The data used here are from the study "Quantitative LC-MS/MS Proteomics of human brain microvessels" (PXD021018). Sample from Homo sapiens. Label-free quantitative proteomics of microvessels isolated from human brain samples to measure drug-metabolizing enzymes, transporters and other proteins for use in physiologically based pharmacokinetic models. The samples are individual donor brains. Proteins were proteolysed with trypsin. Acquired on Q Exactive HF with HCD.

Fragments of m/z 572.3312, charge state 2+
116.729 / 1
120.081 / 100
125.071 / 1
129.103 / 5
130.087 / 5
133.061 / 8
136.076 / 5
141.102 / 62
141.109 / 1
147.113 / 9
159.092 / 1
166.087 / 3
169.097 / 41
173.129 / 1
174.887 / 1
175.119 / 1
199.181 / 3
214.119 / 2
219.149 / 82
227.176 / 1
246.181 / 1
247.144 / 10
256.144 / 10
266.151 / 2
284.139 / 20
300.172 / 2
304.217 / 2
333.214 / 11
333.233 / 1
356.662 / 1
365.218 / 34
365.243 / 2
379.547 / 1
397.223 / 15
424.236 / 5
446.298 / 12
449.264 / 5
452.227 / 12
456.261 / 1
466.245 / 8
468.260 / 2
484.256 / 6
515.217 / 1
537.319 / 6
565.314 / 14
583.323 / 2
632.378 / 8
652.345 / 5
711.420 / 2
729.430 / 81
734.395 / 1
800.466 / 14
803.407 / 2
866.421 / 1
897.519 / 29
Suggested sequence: FVPAPWLSVK
Est. probability: 99%
Not ruled out: none found
Mods: none
Elemental formula: C58H86N12O12
Calculated mass: 1142.6488 Da
Matched intensity: 90%
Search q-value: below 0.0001
Measured neutral mass: 1142.648 Da
Termini: one end was not made by the enzyme
What each peak is: 120.081 immonium F, 129.103 y1-H2O, 130.087 y1-NH3, 141.102 internal-PA-CO, 147.113 y1, 159.092 immonium W, 169.097 internal-PA, 219.149 a2, 246.181 y2, 247.144 b2, 256.144 internal-PW-CO, 266.151 internal-PAP, 284.139 internal-PW, 300.172 internal-WL, 333.214 y3, 365.218 y6++, 397.223 b4-H2O, 446.298 y4, 449.264 y8++, 452.227 internal-PAPW, 468.260 internal-APWL, 484.256 internal-PWLS, 565.314 internal-PAPWL, 583.323 internal-PWLSV, 632.378 y5, 652.345 internal-PAPWLS, 711.420 y6-H2O, 729.430 y6, 800.466 y7, 897.519 y8